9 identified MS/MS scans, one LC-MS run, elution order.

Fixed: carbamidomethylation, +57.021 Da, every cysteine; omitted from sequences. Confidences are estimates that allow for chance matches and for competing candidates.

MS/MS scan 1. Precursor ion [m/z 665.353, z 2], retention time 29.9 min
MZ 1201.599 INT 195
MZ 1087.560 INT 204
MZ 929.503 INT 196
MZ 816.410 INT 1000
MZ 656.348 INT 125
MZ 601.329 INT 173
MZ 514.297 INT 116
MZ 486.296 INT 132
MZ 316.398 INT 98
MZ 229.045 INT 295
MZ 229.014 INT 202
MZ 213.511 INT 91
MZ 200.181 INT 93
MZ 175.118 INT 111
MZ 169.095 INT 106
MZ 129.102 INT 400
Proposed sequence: KNSAIPSELNEK
Confidence: probable, 90%
Formula: C56H96N16O21
Share of listed intensity explained: 63%
Order not shown by the fragments: S3-A4, P6-K12
Peak labels:
MZ 1201.599 INT 195 y11
MZ 1087.560 INT 204 y10
MZ 929.503 INT 196 y8
MZ 816.410 INT 1000 y7
MZ 656.348 INT 125 p-H2O²⁺
MZ 601.329 INT 173 n/a
MZ 514.297 INT 116 b5
MZ 486.296 INT 132 n/a
MZ 316.398 INT 98 n/a
MZ 229.045 INT 295 n/a
MZ 229.014 INT 202 n/a
MZ 213.511 INT 91 n/a
MZ 200.181 INT 93 n/a
MZ 175.118 INT 111 n/a
MZ 169.095 INT 106 n/a
MZ 129.102 INT 400 y1-H2O

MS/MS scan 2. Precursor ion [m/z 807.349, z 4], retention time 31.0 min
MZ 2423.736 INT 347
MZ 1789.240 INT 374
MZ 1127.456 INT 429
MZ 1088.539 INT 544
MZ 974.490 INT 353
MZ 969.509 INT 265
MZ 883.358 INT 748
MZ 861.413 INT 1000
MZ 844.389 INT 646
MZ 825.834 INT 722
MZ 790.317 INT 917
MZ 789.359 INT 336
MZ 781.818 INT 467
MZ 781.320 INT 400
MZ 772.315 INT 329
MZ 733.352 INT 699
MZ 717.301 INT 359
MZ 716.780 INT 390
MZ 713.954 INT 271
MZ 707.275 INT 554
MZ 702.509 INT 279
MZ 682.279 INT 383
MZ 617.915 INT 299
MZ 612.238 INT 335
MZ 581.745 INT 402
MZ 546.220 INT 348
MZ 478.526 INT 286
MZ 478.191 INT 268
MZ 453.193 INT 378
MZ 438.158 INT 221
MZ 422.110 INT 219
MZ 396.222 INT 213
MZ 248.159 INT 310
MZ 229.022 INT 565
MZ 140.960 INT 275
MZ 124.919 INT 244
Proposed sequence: HETSDHPTEGASNSEANSADTNIQNADNATK
Confidence: probable, 90%
Formula: C126H196N42O58
Share of listed intensity explained: 58%
Order not shown by the fragments: H1-H6, P7-T8, E9-G10, S12-N13, S14-E15, N17-S18, A19-T21, N25-A29, T30-K31
Peak labels:
MZ 2423.736 INT 347 n/a
MZ 1789.240 INT 374 n/a
MZ 1127.456 INT 429 n/a
MZ 1088.539 INT 544 y10
MZ 974.490 INT 353 y9
MZ 969.509 INT 265 n/a
MZ 883.358 INT 748 n/a
MZ 861.413 INT 1000 y8
MZ 844.389 INT 646 y8-NH3
MZ 825.834 INT 722 b16²⁺
MZ 790.317 INT 917 b15²⁺
MZ 789.359 INT 336 n/a
MZ 781.818 INT 467 b15-NH3²⁺
MZ 781.320 INT 400 b15-H2O²⁺
MZ 772.315 INT 329 n/a
MZ 733.352 INT 699 y7
MZ 717.301 INT 359 n/a
MZ 716.780 INT 390 b14-H2O²⁺
MZ 713.954 INT 271 n/a
MZ 707.275 INT 554 b6
MZ 702.509 INT 279 n/a
MZ 682.279 INT 383 b13²⁺
MZ 617.915 INT 299 b18³⁺
MZ 612.238 INT 335 n/a
MZ 581.745 INT 402 b11²⁺
MZ 546.220 INT 348 b10²⁺
MZ 478.526 INT 286 n/a
MZ 478.191 INT 268 n/a
MZ 453.193 INT 378 b8²⁺
MZ 438.158 INT 221 n/a
MZ 422.110 INT 219 n/a
MZ 396.222 INT 213 n/a
MZ 248.159 INT 310 y2
MZ 229.022 INT 565 n/a
MZ 140.960 INT 275 n/a
MZ 124.919 INT 244 n/a

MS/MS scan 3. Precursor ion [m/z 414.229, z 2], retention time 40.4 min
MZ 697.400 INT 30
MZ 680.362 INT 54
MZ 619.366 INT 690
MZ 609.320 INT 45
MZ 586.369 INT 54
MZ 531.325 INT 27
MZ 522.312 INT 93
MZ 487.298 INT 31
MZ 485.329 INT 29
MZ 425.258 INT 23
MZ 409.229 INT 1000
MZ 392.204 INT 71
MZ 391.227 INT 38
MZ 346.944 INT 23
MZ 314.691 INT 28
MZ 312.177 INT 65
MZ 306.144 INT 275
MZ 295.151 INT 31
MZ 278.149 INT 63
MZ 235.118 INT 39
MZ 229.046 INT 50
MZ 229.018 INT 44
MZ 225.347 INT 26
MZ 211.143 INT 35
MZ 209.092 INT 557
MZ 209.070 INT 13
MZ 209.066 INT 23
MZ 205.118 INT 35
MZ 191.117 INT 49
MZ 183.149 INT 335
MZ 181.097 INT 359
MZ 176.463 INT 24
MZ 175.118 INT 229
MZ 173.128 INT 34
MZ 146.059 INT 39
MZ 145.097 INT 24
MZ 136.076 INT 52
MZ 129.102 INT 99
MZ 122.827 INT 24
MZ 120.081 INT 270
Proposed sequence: [Gln->pyro-Glu]-QPPLPHR
Confidence: confident, 99%
Formula: C38H58N12O9
Share of listed intensity explained: 76%
Order not shown by the fragments: Q1-P2
Peak labels:
MZ 697.400 INT 30 n/a
MZ 680.362 INT 54 n/a
MZ 619.366 INT 690 y5
MZ 609.320 INT 45 n/a
MZ 586.369 INT 54 n/a
MZ 531.325 INT 27 n/a
MZ 522.312 INT 93 y4
MZ 487.298 INT 31 n/a
MZ 485.329 INT 29 n/a
MZ 425.258 INT 23 n/a
MZ 409.229 INT 1000 y3
MZ 392.204 INT 71 y3-NH3
MZ 391.227 INT 38 n/a
MZ 346.944 INT 23 n/a
MZ 314.691 INT 28 n/a
MZ 312.177 INT 65 y2
MZ 306.144 INT 275 b3
MZ 295.151 INT 31 y2-NH3
MZ 278.149 INT 63 a3
MZ 235.118 INT 39 int. PH
MZ 229.046 INT 50 n/a
MZ 229.018 INT 44 n/a
MZ 225.347 INT 26 n/a
MZ 211.143 INT 35 int. PL
MZ 209.092 INT 557 b2
MZ 209.070 INT 13 n/a
MZ 209.066 INT 23 n/a
MZ 205.118 INT 35 n/a
MZ 191.117 INT 49 n/a
MZ 183.149 INT 335 int. PL-CO
MZ 181.097 INT 359 a2
MZ 176.463 INT 24 n/a
MZ 175.118 INT 229 y1
MZ 173.128 INT 34 n/a
MZ 146.059 INT 39 n/a
MZ 145.097 INT 24 n/a
MZ 136.076 INT 52 n/a
MZ 129.102 INT 99 n/a
MZ 122.827 INT 24 n/a
MZ 120.081 INT 270 n/a

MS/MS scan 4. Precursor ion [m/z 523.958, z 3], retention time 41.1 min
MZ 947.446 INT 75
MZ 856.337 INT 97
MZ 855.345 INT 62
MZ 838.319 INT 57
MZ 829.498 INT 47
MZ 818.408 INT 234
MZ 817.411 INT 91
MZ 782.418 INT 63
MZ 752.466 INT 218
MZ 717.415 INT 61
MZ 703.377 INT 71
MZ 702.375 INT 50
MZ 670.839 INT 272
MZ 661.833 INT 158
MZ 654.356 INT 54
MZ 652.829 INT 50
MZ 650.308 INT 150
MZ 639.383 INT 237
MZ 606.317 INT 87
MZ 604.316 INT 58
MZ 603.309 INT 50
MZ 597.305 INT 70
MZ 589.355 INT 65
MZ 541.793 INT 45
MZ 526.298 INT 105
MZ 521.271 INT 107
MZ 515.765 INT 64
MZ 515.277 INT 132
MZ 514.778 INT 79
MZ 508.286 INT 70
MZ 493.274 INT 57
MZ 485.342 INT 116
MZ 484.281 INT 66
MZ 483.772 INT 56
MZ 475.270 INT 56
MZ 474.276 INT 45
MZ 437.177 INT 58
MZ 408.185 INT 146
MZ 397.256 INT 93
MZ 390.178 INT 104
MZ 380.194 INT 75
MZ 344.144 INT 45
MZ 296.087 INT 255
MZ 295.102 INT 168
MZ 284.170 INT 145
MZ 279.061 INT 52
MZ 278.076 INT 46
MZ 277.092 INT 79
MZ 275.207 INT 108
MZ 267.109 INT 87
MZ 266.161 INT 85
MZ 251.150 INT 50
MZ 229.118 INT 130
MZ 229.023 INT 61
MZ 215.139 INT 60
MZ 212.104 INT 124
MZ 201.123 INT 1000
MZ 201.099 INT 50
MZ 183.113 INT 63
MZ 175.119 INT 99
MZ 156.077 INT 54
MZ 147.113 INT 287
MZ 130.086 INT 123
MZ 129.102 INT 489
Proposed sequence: TLREPGAGAQEVTLK
Confidence: probable, 90%
Formula: C67H116N20O23
Share of listed intensity explained: 17%
Order not shown by the fragments: T1-L2, R3-G6, A7-G8, E11-L14
Peak labels:
MZ 947.446 INT 75 n/a
MZ 856.337 INT 97 n/a
MZ 855.345 INT 62 n/a
MZ 838.319 INT 57 n/a
MZ 829.498 INT 47 n/a
MZ 818.408 INT 234 n/a
MZ 817.411 INT 91 n/a
MZ 782.418 INT 63 b8
MZ 752.466 INT 218 n/a
MZ 717.415 INT 61 y6
MZ 703.377 INT 71 b14-H2O²⁺
MZ 702.375 INT 50 n/a
MZ 670.839 INT 272 n/a
MZ 661.833 INT 158 n/a
MZ 654.356 INT 54 b6
MZ 652.829 INT 50 n/a
MZ 650.308 INT 150 n/a
MZ 639.383 INT 237 n/a
MZ 606.317 INT 87 n/a
MZ 604.316 INT 58 n/a
MZ 603.309 INT 50 n/a
MZ 597.305 INT 70 n/a
MZ 589.355 INT 65 y5
MZ 541.793 INT 45 n/a
MZ 526.298 INT 105 n/a
MZ 521.271 INT 107 n/a
MZ 515.765 INT 64 n/a
MZ 515.277 INT 132 n/a
MZ 514.778 INT 79 n/a
MZ 508.286 INT 70 n/a
MZ 493.274 INT 57 n/a
MZ 485.342 INT 116 n/a
MZ 484.281 INT 66 n/a
MZ 483.772 INT 56 n/a
MZ 475.270 INT 56 n/a
MZ 474.276 INT 45 n/a
MZ 437.177 INT 58 n/a
MZ 408.185 INT 146 n/a
MZ 397.256 INT 93 n/a
MZ 390.178 INT 104 n/a
MZ 380.194 INT 75 n/a
MZ 344.144 INT 45 n/a
MZ 296.087 INT 255 n/a
MZ 295.102 INT 168 n/a
MZ 284.170 INT 145 n/a
MZ 279.061 INT 52 n/a
MZ 278.076 INT 46 n/a
MZ 277.092 INT 79 n/a
MZ 275.207 INT 108 n/a
MZ 267.109 INT 87 n/a
MZ 266.161 INT 85 n/a
MZ 251.150 INT 50 n/a
MZ 229.118 INT 130 n/a
MZ 229.023 INT 61 n/a
MZ 215.139 INT 60 b2
MZ 212.104 INT 124 n/a
MZ 201.123 INT 1000 n/a
MZ 201.099 INT 50 n/a
MZ 183.113 INT 63 n/a
MZ 175.119 INT 99 n/a
MZ 156.077 INT 54 n/a
MZ 147.113 INT 287 y1
MZ 130.086 INT 123 y1-NH3
MZ 129.102 INT 489 y1-H2O

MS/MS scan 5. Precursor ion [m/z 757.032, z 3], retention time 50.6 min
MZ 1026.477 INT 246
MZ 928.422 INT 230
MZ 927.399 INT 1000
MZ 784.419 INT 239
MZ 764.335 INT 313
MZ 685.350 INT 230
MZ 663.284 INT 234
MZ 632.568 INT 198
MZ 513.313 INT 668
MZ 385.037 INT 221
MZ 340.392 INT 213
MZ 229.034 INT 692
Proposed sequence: GAEKAEVVETTQVYTEEETR
Confidence: probable, 90%
Formula: C95H153N25O39
Share of listed intensity explained: 50%
Order not shown by the fragments: G1-V7, E9-Q12, E16-R20
Peak labels:
MZ 1026.477 INT 246 y8
MZ 928.422 INT 230 n/a
MZ 927.399 INT 1000 y7
MZ 784.419 INT 239 b8
MZ 764.335 INT 313 y6
MZ 685.350 INT 230 b7
MZ 663.284 INT 234 y5
MZ 632.568 INT 198 n/a
MZ 513.313 INT 668 n/a
MZ 385.037 INT 221 n/a
MZ 340.392 INT 213 n/a
MZ 229.034 INT 692 n/a

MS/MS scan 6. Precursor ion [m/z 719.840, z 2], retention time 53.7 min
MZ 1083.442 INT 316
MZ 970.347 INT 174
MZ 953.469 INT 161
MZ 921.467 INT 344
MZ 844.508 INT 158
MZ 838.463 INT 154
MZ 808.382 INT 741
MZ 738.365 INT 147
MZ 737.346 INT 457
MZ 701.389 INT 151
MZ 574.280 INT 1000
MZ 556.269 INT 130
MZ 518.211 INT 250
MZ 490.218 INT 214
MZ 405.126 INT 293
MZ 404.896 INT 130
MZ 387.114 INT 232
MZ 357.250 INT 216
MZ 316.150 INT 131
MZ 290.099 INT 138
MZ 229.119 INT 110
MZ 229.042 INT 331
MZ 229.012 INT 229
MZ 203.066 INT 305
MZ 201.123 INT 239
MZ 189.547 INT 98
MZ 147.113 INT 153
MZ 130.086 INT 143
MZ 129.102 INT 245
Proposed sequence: SDSDLIAYPSNEK
Confidence: confident, 99%
Formula: C61H95N15O25
Share of listed intensity explained: 69%
Order not shown by the fragments: S1-D2, P9-E12
Peak labels:
MZ 1083.442 INT 316 n/a
MZ 970.347 INT 174 n/a
MZ 953.469 INT 161 n/a
MZ 921.467 INT 344 y8
MZ 844.508 INT 158 n/a
MZ 838.463 INT 154 n/a
MZ 808.382 INT 741 y7
MZ 738.365 INT 147 n/a
MZ 737.346 INT 457 y6
MZ 701.389 INT 151 n/a
MZ 574.280 INT 1000 y5
MZ 556.269 INT 130 y5-H2O
MZ 518.211 INT 250 b5
MZ 490.218 INT 214 a5
MZ 405.126 INT 293 b4
MZ 404.896 INT 130 n/a
MZ 387.114 INT 232 b4-H2O
MZ 357.250 INT 216 n/a
MZ 316.150 INT 131 int. SDL
MZ 290.099 INT 138 b3
MZ 229.119 INT 110 int. DL
MZ 229.042 INT 331 n/a
MZ 229.012 INT 229 n/a
MZ 203.066 INT 305 b2
MZ 201.123 INT 239 int. DL-CO
MZ 189.547 INT 98 n/a
MZ 147.113 INT 153 y1
MZ 130.086 INT 143 y1-NH3
MZ 129.102 INT 245 y1-H2O

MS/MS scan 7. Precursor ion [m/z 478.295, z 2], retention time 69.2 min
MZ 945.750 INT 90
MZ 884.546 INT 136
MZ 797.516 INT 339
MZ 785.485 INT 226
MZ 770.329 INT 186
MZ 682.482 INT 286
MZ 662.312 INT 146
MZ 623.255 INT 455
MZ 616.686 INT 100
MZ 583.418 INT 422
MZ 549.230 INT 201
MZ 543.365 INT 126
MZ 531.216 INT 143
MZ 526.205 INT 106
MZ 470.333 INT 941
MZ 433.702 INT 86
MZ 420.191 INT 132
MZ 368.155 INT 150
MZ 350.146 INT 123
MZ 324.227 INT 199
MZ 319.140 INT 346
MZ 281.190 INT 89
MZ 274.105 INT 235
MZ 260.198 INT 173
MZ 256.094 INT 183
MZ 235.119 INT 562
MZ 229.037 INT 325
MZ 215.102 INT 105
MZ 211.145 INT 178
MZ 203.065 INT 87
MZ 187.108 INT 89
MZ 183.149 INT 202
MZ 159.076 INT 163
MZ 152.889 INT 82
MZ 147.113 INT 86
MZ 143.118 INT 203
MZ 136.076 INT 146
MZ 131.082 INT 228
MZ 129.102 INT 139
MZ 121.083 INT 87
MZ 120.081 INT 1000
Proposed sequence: ASDVLPILK
Confidence: confident, 99%
Formula: C44H78N10O13
Share of listed intensity explained: 38%
Order not shown by the fragments: P6-I7
Peak labels:
MZ 945.750 INT 90 n/a
MZ 884.546 INT 136 y8
MZ 797.516 INT 339 y7
MZ 785.485 INT 226 n/a
MZ 770.329 INT 186 n/a
MZ 682.482 INT 286 y6
MZ 662.312 INT 146 n/a
MZ 623.255 INT 455 n/a
MZ 616.686 INT 100 n/a
MZ 583.418 INT 422 y5
MZ 549.230 INT 201 n/a
MZ 543.365 INT 126 n/a
MZ 531.216 INT 143 n/a
MZ 526.205 INT 106 n/a
MZ 470.333 INT 941 y4
MZ 433.702 INT 86 n/a
MZ 420.191 INT 132 n/a
MZ 368.155 INT 150 n/a
MZ 350.146 INT 123 n/a
MZ 324.227 INT 199 int. LPI
MZ 319.140 INT 346 n/a
MZ 281.190 INT 89 n/a
MZ 274.105 INT 235 b3
MZ 260.198 INT 173 y2
MZ 256.094 INT 183 b3-H2O
MZ 235.119 INT 562 n/a
MZ 229.037 INT 325 n/a
MZ 215.102 INT 105 n/a
MZ 211.145 INT 178 n/a
MZ 203.065 INT 87 n/a
MZ 187.108 INT 89 n/a
MZ 183.149 INT 202 n/a
MZ 159.076 INT 163 b2
MZ 152.889 INT 82 n/a
MZ 147.113 INT 86 y1
MZ 143.118 INT 203 n/a
MZ 136.076 INT 146 n/a
MZ 131.082 INT 228 a2
MZ 129.102 INT 139 y1-H2O
MZ 121.083 INT 87 n/a
MZ 120.081 INT 1000 n/a

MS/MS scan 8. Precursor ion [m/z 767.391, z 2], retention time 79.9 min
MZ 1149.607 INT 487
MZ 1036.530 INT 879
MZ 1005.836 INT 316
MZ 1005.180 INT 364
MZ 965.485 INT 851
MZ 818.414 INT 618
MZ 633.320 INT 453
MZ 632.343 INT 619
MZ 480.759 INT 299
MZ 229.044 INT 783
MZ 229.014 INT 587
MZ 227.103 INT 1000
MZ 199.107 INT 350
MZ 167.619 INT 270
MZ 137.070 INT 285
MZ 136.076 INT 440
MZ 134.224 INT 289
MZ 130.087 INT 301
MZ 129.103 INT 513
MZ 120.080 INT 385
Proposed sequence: GTPEIAFWGSNAGVK
Confidence: probable, 90%
Formula: C70H104N18O21
Share of listed intensity explained: 59%
Order not shown by the fragments: G1-E4, G9-K15
Peak labels:
MZ 1149.607 INT 487 y11
MZ 1036.530 INT 879 y10
MZ 1005.836 INT 316 n/a
MZ 1005.180 INT 364 n/a
MZ 965.485 INT 851 y9
MZ 818.414 INT 618 y8
MZ 633.320 INT 453 n/a
MZ 632.343 INT 619 y7
MZ 480.759 INT 299 n/a
MZ 229.044 INT 783 n/a
MZ 229.014 INT 587 n/a
MZ 227.103 INT 1000 int. PE
MZ 199.107 INT 350 int. TP
MZ 167.619 INT 270 n/a
MZ 137.070 INT 285 n/a
MZ 136.076 INT 440 n/a
MZ 134.224 INT 289 n/a
MZ 130.087 INT 301 y1-NH3
MZ 129.103 INT 513 y1-H2O
MZ 120.080 INT 385 Imm-F

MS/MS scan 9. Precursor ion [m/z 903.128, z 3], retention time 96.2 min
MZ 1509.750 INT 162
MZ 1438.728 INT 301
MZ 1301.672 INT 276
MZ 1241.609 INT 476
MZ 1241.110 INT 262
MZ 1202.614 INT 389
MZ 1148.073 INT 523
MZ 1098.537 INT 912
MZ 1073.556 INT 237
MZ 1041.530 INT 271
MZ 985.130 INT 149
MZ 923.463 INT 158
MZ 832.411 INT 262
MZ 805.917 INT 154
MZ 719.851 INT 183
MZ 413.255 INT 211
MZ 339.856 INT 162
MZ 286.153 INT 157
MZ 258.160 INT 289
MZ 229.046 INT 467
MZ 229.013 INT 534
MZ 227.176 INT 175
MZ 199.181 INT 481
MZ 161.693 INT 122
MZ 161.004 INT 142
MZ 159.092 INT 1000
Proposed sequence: ILWVDENNLTAHVEAGITGQELER
Confidence: probable, 90%
Formula: C118H187N33O40
Share of listed intensity explained: 71%
Order not shown by the fragments: D5-L9, A15-I17, T18-R24
Peak labels:
MZ 1509.750 INT 162 y14
MZ 1438.728 INT 301 y13
MZ 1301.672 INT 276 y12
MZ 1241.609 INT 476 y22²⁺ iso1
MZ 1241.110 INT 262 y22²⁺
MZ 1202.614 INT 389 y11
MZ 1148.073 INT 523 y21²⁺
MZ 1098.537 INT 912 y20²⁺
MZ 1073.556 INT 237 y10
MZ 1041.530 INT 271 n/a
MZ 985.130 INT 149 n/a
MZ 923.463 INT 158 n/a
MZ 832.411 INT 262 y7
MZ 805.917 INT 154 y15²⁺
MZ 719.851 INT 183 n/a
MZ 413.255 INT 211 b3
MZ 339.856 INT 162 n/a
MZ 286.153 INT 157 y2-H2O
MZ 258.160 INT 289 n/a
MZ 229.046 INT 467 n/a
MZ 229.013 INT 534 n/a
MZ 227.176 INT 175 b2
MZ 199.181 INT 481 a2
MZ 161.693 INT 122 n/a
MZ 161.004 INT 142 n/a
MZ 159.092 INT 1000 Imm-W

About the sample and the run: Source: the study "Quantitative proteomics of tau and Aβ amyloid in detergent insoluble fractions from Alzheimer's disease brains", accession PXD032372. The analysed material came from Homo sapiens. Recorded for this sample: material: frontal cortex; clinical group: Alzheimer's disease. Proteolysis was carried out with trypsin. MS instrument: Orbitrap Eclipse | fragmentation: HCD.